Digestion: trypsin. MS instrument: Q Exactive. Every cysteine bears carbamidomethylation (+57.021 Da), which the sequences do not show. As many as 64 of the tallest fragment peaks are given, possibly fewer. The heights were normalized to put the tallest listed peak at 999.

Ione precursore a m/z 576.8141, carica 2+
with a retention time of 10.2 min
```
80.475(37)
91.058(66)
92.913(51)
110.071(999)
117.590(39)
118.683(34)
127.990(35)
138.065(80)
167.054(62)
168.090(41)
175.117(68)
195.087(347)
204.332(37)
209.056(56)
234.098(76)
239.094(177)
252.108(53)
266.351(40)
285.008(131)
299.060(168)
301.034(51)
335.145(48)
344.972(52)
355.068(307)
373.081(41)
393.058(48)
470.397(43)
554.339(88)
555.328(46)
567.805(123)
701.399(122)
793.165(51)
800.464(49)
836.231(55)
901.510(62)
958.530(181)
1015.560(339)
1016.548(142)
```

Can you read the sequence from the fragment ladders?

Since the precursor at m/z 576.8141 has charge 2+, its neutral mass is 1151.614 Da.

y series, C-terminal end first, starting from the mass of water plus a proton (19.018):
y1 175.117: +156.099 = R
y? 554.339: +379.222 = residues not identified by this step
y? 701.399: +147.060 = F
y? 800.464: +99.065 = V
y? 901.510: +101.046 = T
y? 958.530: +57.020 = G
y? 1015.560: +57.030 = G
What remains between the final y ion and the whole peptide (MH+)? 137.06 = H

b ions, from the N-terminus, starting at a proton (1.007):
b2 195.087: +194.080 = possibly G + H
b3 252.108: +57.021 = G

That gives HGGTVF<gap 379.222>R; these steps do not settle the rest.

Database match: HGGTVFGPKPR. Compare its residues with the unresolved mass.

379.222: GPKP, 379.222 by calculation
Calculated mass 1151.620 Da; observed 1151.614 Da.

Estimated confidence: 0.99
Assignments: 110.071 H immonium, 195.087 b2, 1015.560 y10, 958.530 y9, 567.805 prec-H2O++, 701.399 y6, 554.339 y5, 234.098 b3-H2O, 175.117 y1, 901.510 y8, 252.108 b3, 800.464 y7, 335.145 b4-H2O